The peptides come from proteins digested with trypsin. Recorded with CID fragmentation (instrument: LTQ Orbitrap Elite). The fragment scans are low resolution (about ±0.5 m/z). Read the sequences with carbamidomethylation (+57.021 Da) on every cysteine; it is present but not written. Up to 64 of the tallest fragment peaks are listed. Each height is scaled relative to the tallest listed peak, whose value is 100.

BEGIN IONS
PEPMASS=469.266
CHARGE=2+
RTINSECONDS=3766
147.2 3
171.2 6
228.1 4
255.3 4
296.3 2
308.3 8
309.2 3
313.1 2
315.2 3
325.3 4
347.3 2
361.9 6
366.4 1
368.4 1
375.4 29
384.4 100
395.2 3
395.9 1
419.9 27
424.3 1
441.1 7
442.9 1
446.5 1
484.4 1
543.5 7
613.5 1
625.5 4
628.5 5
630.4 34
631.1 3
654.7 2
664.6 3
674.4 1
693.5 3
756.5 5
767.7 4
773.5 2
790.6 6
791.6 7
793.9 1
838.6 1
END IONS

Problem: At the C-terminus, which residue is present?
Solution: Lysine [K].

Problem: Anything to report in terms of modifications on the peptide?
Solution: Modifications to report: none.

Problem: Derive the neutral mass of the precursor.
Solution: 936.517 Da, the result of (m/z minus 1.00728) times 2.

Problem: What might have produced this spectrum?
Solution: VAHSPWLK, very high

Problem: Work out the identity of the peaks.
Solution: y(1) +K at 147.2, y(4) +PWL at 543.5, y(5) +S at 630.4, y(6)++ +H at 384.4, y(7)++ +A at 419.9, b(2) +VA at 171.2, b(3) +H at 308.3, b(4) +S at 395.2, b(7) +PWL at 791.6, y(6)-H2O++ at 375.4

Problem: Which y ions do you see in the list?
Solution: y1, y4, y5, y6 and y7.

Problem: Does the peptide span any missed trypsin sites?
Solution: Missed cleavages: none.